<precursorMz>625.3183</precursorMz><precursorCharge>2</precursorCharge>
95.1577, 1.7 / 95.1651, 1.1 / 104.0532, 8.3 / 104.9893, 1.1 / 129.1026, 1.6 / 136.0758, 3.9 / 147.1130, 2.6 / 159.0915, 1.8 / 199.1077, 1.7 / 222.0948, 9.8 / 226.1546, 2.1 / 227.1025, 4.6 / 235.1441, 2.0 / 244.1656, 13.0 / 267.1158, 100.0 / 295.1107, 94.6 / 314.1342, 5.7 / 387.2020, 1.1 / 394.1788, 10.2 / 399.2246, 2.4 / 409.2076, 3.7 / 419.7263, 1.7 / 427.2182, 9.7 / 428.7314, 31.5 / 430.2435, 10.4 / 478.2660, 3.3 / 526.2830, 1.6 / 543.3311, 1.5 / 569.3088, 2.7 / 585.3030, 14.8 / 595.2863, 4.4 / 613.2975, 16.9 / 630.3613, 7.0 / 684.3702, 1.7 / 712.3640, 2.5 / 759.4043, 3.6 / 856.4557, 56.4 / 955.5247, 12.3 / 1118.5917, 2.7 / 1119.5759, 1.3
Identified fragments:
- 147.1130: y1
- 244.1656: y2
- 430.2435: y3
- 543.3311: y4
- 630.3613: y5
- 759.4043: y6
- 856.4557: y7
- 428.7314: y7^2
- 955.5247: y8
- 478.2660: y8^2
- 1118.5917: y9
- 295.1107: b2
- 394.1788: b3
- 129.1026: y1-18
- 226.1546: y2-18
- 419.7263: y7-18^2
- 267.1158: a2
- 199.1077: internal PE-28
- 227.1025: internal PE
- 314.1342: internal PES
- 387.2020: internal SLW
- 427.2182: internal PESL
- 613.2975: internal PESLW
- 104.0532: immonium M
- 136.0758: immonium Y
- 159.0915: immonium W
Ranking: {"MYVPESLWPK": "very high, 99%"}
Chemical formula: C60H88N12O15S; Calculated mass: 1248.6213 Da; Mass error: +0.6 ppm; Bonds covered: 9 of 9; Taxon: Psylliodes chrysocephalus; Precursor neutral mass: 1248.622 Da; Residues the ladder does not order: none

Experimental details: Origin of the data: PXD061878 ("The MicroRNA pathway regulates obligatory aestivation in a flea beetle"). Sample: Psylliodes chrysocephalus. Recorded for this sample: material: whole body, adult females (pool of 4). Protein cleavage by trypsin. Acquisition: HCD on Q Exactive.